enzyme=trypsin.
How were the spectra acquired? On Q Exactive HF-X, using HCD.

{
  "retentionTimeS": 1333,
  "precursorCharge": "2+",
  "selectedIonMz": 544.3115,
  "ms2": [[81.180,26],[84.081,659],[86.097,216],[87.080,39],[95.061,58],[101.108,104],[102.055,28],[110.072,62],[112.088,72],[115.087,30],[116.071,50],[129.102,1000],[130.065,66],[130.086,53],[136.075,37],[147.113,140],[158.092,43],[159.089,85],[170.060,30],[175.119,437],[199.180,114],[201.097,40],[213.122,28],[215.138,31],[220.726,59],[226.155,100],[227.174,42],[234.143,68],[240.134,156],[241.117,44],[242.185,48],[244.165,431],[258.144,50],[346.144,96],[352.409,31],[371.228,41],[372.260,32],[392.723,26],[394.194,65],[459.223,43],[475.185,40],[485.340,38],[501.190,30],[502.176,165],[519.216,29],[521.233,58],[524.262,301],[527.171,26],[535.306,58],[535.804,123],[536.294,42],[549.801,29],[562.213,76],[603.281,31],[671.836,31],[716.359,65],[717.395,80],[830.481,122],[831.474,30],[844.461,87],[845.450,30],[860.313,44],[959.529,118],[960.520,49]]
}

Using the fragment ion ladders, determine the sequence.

A precursor at m/z 544.3115 with charge 2+ means a neutral mass of 1086.608 Da.

y series, read from the C-terminus, starting from water plus a proton (19.018):
y1 147.113: +128.095 = K
y2 244.165: +97.052 = P
y3 372.260: +128.095 = K
y4 485.340: +113.080 = L/I
y6 717.395: +232.055 = a gap, perhaps C + E
y7 830.481: +113.086 = L/I
y8 959.529: +129.048 = E
From the final y ion to the full peptide (MH+): 128.09 = K

For the b series, read from the N-terminus and start from a proton (1.007):
b2 258.144: +257.137 = a gap, perhaps E + K, or R + T
b3 371.228: +113.084 = L/I
b5 603.281: +232.053 = a gap, perhaps C + E
b6 716.359: +113.078 = L/I
b7 844.461: +128.102 = K
MH+ less water exceeds the last b ion by 225.14, corresponding to a gap, perhaps K + P

The steps fix KEL[gap 232.053]LKPK, where a mass stands for residues that they leave open. Leu and Ile weigh the same, so both are written L.

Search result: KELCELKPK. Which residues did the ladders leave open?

CE accounts for the 232.053 gap (calc. 232.052).
Its calculated mass is 1086.611 Da, and the precursor gives 1086.608.

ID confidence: near certain
Interpreted peaks: 147.113 = y1; 244.165 = y2; 372.260 = y3; 485.340 = y4; 717.395 = y6; 830.481 = y7; 959.529 = y8; 258.144 = b2; 371.228 = b3; 603.281 = b5; 716.359 = b6; 844.461 = b7; 129.102 = y1-H2O; 130.086 = y1-NH3; 226.155 = y2-H2O; 240.134 = b2-H2O; 241.117 = b2-NH3; 101.108 = a1; 535.306 = prec-H2O++; 535.804 = prec-NH3++; 346.144 = ELC internal; 475.185 = ELCE internal; 84.081 = imm K-NH3; 86.097 = imm L/I; 102.055 = imm E